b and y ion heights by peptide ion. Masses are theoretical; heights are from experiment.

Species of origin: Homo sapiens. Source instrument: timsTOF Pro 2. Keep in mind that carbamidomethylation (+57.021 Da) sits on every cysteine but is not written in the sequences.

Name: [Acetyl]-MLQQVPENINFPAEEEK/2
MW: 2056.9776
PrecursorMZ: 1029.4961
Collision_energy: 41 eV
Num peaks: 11
287.142 52 b(2)
415.201 9 b(3)
543.260 98 b(4)
642.328 91 b(5)
702.330 100 y(6)
849.399 52 y(7)
963.442 18 y(8)
982.466 61 b(8)
1076.526 57 y(9)
1095.550 19 b(9)
1416.664 53 y(12)

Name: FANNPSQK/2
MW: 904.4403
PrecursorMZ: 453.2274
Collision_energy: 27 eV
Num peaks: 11
219.113 12 b(2)
275.171 2 y(2)
333.156 19 b(3)
362.203 22 y(3)
447.199 9 b(4)
459.256 100 y(4)
544.251 11 b(5)
573.299 30 y(5)
687.342 84 y(6)
758.379 91 y(7)
759.342 3 b(7)

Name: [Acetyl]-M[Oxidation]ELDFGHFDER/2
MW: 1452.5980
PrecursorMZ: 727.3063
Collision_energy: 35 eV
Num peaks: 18
304.162 26 y(2)
319.096 41 b(2)
419.188 28 y(3)
432.180 65 b(3)
547.207 20 b(4)
566.257 44 y(4)
694.275 32 b(5)
703.316 93 y(5)
751.297 25 b(6)
760.337 75 y(6)
888.356 68 b(7)
907.406 100 y(7)
1022.433 65 y(8)
1035.424 34 b(8)
1135.517 33 y(9)
1150.451 30 b(9)
1264.559 35 y(10)
1279.494 25 b(10)

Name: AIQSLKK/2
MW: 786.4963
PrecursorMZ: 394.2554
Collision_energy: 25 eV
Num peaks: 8
275.208 16 y(2)
313.187 5 b(3)
388.292 7 y(3)
400.219 8 b(4)
475.324 28 y(4)
513.303 11 b(5)
603.382 100 y(5)
716.466 8 y(6)

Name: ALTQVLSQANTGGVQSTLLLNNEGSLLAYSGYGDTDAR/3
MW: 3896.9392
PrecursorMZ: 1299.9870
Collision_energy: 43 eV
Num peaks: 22
513.303 84 b(5)
577.258 77 y(5)
626.387 34 b(6)
634.279 100 y(6)
713.419 42 b(7)
797.342 41 y(7)
837.884 54 y(16)²⁺
841.478 80 b(8)
854.364 99 y(8)
941.396 62 y(9)
951.927 43 y(18)²⁺
1008.469 68 y(19)²⁺
1065.011 39 y(20)²⁺
1104.459 93 y(10)
1127.605 15 b(11)
1175.496 49 y(11)
1241.648 34 b(13)
1279.622 61 y(24)²⁺
1288.580 15 y(12)
1340.717 16 b(14)
1468.775 28 b(15)
1555.807 43 b(16)

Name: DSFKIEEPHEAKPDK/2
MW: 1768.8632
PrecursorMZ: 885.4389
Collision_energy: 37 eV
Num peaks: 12
359.193 74 y(3)
487.287 78 y(4)
558.325 59 y(5)
591.314 14 b(5)
687.367 100 y(6)
720.356 39 b(6)
849.399 78 b(7)
921.479 78 y(8)
1050.521 32 y(9)
1179.564 100 y(10)
1283.590 14 b(11)
1411.685 16 b(12)

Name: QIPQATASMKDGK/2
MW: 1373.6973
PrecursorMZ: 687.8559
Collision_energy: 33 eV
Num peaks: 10
467.261 25 b(4)
538.298 46 b(5)
578.297 61 y(5)
639.346 58 b(6)
736.366 57 y(7)
837.413 12 y(8)
908.451 46 y(9)
1036.509 20 y(10)
1133.562 100 y(11)
1171.578 56 b(11)

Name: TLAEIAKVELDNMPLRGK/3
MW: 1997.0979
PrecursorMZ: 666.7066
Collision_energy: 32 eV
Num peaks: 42
215.139 39 b(2)
285.690 12 y(5)²⁺
286.176 11 b(3)
351.210 15 y(6)²⁺
360.235 14 y(3)
408.231 14 y(7)²⁺
415.219 37 b(4)
465.745 17 y(8)²⁺
473.319 13 y(4)
522.287 13 y(9)²⁺
528.303 3 b(5)
534.819 11 b(10)²⁺
570.372 64 y(5)
586.808 13 y(10)²⁺
592.332 6 b(11)²⁺
599.340 12 b(6)
636.342 16 y(11)²⁺
649.354 14 b(12)²⁺
700.390 19 y(12)²⁺
701.413 20 y(6)
727.435 5 b(7)
735.909 28 y(13)²⁺
763.400 9 b(14)²⁺
792.451 25 y(14)²⁺
815.456 2 y(7)
819.942 8 b(15)²⁺
826.503 6 b(8)
856.972 15 y(15)²⁺
892.490 100 y(16)²⁺
930.483 32 y(8)
949.032 10 y(17)²⁺
955.546 17 b(9)
1043.567 14 y(9)
1068.630 7 b(10)
1172.609 18 y(10)
1183.657 7 b(11)
1271.678 12 y(11)
1297.700 7 b(12)
1399.773 9 y(12)
1428.740 2 b(13)
1470.810 4 y(13)
1583.894 2 y(14)

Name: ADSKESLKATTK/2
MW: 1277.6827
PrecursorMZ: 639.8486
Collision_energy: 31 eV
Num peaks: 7
531.241 77 b(5)
661.424 100 y(6)
748.456 81 y(7)
859.452 76 b(8)
877.499 61 y(8)
1092.626 25 y(10)
1132.584 12 b(11)

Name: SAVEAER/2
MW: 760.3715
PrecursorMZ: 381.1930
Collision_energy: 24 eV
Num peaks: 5
304.162 47 y(2)
375.199 69 y(3)
504.241 100 y(4)
603.310 77 y(5)
674.347 20 y(6)

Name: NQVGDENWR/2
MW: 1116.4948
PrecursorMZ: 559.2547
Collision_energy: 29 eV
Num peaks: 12
243.109 21 b(2)
342.177 25 b(3)
361.198 5 y(2)
399.199 5 b(4)
475.241 22 y(3)
514.226 4 b(5)
604.284 9 y(4)
719.311 11 y(5)
776.332 100 y(6)
875.401 52 y(7)
943.390 4 b(8)
1003.459 3 y(8)

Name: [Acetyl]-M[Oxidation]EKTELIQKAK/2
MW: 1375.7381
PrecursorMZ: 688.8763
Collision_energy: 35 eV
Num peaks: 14
346.245 54 y(3)
474.303 43 y(4)
548.238 100 b(4)
587.388 61 y(5)
677.281 21 b(5)
700.472 44 y(6)
790.365 65 b(6)
829.514 94 y(7)
903.449 19 b(7)
930.562 54 y(8)
1031.508 34 b(8)
1058.657 42 y(9)
1159.603 31 b(9)
1187.699 46 y(10)

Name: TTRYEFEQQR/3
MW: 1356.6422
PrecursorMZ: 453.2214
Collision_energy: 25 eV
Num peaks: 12
303.178 59 y(2)
431.236 79 y(3)
522.267 38 b(4)
560.279 92 y(4)
578.281 56 y(8)²⁺
628.805 65 y(9)²⁺
651.310 100 b(5)
707.347 51 y(5)
798.378 53 b(6)
836.390 23 y(6)
927.421 49 b(7)
999.453 23 y(7)